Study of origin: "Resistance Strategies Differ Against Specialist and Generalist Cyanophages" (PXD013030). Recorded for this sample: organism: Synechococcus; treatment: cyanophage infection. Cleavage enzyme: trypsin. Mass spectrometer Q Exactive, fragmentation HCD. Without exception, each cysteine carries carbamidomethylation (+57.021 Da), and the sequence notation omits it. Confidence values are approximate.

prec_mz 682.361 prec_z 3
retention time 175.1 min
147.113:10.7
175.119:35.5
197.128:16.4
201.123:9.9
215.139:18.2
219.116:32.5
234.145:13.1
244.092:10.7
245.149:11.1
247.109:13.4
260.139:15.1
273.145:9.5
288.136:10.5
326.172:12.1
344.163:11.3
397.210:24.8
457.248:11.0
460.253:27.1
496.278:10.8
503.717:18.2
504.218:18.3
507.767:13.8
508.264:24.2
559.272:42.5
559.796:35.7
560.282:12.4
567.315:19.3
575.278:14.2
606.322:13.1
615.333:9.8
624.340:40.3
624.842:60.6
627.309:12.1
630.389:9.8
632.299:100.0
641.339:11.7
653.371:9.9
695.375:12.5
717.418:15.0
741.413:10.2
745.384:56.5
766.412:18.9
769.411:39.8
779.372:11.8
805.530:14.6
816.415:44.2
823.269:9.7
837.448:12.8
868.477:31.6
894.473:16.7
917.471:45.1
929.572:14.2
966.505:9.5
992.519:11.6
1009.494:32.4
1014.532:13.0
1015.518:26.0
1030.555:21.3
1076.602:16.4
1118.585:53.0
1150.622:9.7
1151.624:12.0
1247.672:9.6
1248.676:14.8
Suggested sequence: KESDVPIVM(+15.99)LTALGDVADR (prob. 99%)
Modifications: oxidation on M9
Cleavages seen: 13 of 18
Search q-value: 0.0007
Peak annotations: y1 at 175.119; y4 at 460.253; y5 at 575.278; y6 at 632.299; y7 at 745.384; y8 at 816.415; y9 at 917.471; y10 at 1030.555; y13^2 at 695.375; y17^2 at 894.473; b5 at 559.272; b7 at 769.411; b8 at 868.477; b9 at 1015.518; b9^2 at 508.264; b11^2 at 615.333; b11-H2O^2 at 606.322; a7 at 741.413; internal VP at 197.128; internal LT at 215.139; internal VM(+15.99)-CO at 219.116; internal VM(+15.99) at 247.109; internal PIVM(+15.99) at 457.248